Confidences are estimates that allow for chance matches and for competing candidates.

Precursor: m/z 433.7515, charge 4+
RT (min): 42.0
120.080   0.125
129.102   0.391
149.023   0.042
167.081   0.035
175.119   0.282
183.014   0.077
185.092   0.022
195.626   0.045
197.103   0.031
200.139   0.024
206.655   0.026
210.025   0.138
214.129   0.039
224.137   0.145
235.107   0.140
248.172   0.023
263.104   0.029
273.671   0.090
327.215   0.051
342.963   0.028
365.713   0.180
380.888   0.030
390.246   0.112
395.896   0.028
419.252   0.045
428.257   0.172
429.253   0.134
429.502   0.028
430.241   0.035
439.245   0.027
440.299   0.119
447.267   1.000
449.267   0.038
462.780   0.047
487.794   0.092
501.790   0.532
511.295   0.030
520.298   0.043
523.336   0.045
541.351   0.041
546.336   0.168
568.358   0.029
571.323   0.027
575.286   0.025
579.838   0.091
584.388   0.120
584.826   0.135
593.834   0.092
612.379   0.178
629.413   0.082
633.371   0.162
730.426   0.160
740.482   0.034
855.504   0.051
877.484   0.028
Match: GRILTAKDFPSVGSKR
Chance of being right: 70%
Not ruled out: GRLLTAKDFPSVGSKR (prob. 25%)
Neutral mass: 1730.977 Da
Fragment ions, taking the likeliest candidate: y1+ at 175.119; y3+ at 390.246; y3++ at 195.626; y4+ at 447.267; y4++ at 224.137; y5+ at 546.336; y5++ at 273.671; y6+ at 633.371; y7+ at 730.426; y7++ at 365.713; y8+ at 877.484; y8++ at 439.245; b2+ at 214.129; b3+ at 327.215; b4+ at 440.299; b5+ at 541.351; b6+ at 612.379; b7+ at 740.482; b8+ at 855.504; b8++ at 428.257; b9++ at 501.790; b11++ at 593.834; b12+++ at 429.253; y4-NH3+ at 430.241; b2-NH3+ at 197.103; b5-H2O+ at 523.336; b8-H2O++ at 419.252; b11-H2O++ at 584.826; a6+ at 584.388; precursor-NH3++++ at 429.502; internal-PS-H2O at 167.081; internal-PS at 185.092; internal-AK at 200.139; internal-DF-CO at 235.107; internal-DF at 263.104; imm. F at 120.080

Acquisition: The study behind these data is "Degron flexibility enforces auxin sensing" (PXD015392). Species of origin: Arabidopsis thaliana. Protease used: trypsin. Spectra were acquired on Q Exactive Plus.